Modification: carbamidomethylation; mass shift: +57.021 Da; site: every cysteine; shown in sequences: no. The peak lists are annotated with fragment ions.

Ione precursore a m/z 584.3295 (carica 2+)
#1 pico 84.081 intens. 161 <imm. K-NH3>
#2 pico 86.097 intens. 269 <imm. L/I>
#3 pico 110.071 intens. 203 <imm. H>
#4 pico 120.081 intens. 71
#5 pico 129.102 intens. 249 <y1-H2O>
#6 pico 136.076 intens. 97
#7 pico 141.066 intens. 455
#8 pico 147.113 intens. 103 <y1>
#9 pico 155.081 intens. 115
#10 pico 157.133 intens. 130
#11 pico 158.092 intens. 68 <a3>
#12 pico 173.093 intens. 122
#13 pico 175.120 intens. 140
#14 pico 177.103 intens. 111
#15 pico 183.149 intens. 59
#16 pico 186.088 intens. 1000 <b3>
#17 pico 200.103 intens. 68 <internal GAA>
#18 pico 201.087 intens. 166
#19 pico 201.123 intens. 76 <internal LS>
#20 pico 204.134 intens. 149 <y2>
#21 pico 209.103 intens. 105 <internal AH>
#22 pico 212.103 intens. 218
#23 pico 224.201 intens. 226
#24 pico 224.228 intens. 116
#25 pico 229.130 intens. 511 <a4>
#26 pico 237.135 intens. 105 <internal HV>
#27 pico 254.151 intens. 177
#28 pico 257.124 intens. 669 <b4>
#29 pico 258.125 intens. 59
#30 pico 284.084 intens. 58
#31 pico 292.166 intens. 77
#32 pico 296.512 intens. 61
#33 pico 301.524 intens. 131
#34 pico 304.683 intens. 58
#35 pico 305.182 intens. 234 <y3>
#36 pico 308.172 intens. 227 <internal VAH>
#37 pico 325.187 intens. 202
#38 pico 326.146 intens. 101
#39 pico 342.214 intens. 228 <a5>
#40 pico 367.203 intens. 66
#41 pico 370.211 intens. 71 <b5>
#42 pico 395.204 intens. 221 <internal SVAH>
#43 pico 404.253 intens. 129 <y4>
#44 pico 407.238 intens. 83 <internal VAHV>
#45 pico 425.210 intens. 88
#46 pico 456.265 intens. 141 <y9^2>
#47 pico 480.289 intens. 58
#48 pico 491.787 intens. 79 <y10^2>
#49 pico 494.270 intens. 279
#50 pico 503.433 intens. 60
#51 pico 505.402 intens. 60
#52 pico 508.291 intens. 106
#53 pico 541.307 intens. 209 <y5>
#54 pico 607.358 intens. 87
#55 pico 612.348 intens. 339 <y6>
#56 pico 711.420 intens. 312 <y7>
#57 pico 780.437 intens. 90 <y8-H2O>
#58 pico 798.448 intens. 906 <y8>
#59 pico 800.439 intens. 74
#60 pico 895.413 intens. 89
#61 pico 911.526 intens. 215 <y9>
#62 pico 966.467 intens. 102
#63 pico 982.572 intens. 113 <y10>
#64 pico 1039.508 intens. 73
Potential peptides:
#1 GGAALSVAHVTGK (confidence 99%)
Modified residues: none; Chemical formula: C50H86N16O16; Backbone bonds with an ion: 10 of 12

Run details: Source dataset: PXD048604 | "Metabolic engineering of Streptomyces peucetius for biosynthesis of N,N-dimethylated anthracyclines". The material is from Streptomyces peucetius subsp. caesius. The digestion used trypsin. The mass spectrometer used was Q Exactive HF, with HCD as the fragmentation method.